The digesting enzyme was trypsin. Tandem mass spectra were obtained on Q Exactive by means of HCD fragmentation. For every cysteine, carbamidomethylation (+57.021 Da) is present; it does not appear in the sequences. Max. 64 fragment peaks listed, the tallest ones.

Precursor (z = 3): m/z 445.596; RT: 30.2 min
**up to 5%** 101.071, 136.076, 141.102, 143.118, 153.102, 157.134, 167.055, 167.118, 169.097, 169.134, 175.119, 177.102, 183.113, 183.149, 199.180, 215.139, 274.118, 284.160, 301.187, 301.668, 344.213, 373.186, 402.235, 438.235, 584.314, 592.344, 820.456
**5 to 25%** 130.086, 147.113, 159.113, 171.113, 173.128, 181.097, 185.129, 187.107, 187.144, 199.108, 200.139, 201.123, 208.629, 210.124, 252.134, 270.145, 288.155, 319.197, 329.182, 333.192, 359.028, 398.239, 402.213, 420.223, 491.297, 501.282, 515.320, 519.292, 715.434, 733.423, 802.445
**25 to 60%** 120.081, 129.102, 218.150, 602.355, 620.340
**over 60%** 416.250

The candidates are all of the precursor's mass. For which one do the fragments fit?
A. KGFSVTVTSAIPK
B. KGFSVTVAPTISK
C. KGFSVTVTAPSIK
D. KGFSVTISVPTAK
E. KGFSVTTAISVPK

D fits best.

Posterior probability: 99%
Assignments: Imm-F = 120.081 | y1-H2O = 129.102 | y1-NH3 = 130.086 | y1 = 147.113 | int. SV-CO = 159.113 | b2-NH3 = 169.097 | int. PT-CO = 171.113 | int. PT-H2O = 181.097 | int. SV = 187.107 | int. TI-CO = 187.144 | int. PT = 199.108 | y2-H2O = 200.139 | y2-NH3 = 201.123 | y4^2 = 208.629 | int. TI = 215.139 | y2 = 218.150 | int. PTA-H2O = 252.134 | int. PTA = 270.145 | int. SVP = 284.160 | int. SVT = 288.155 | y3-H2O = 301.187 | b6-H2O^2 = 301.668 | y3 = 319.197 | b3 = 333.192 | y4-H2O = 398.239 | b4-H2O = 402.213 | y4 = 416.250 | b4 = 420.223 | a5 = 491.297 | b5-H2O = 501.282 | y5 = 515.320 | b5 = 519.292 | a6 = 592.344 | y6 = 602.355 | b6 = 620.340 | y7 = 715.434 | b7 = 733.423 | b8-H2O = 802.445 | b8 = 820.456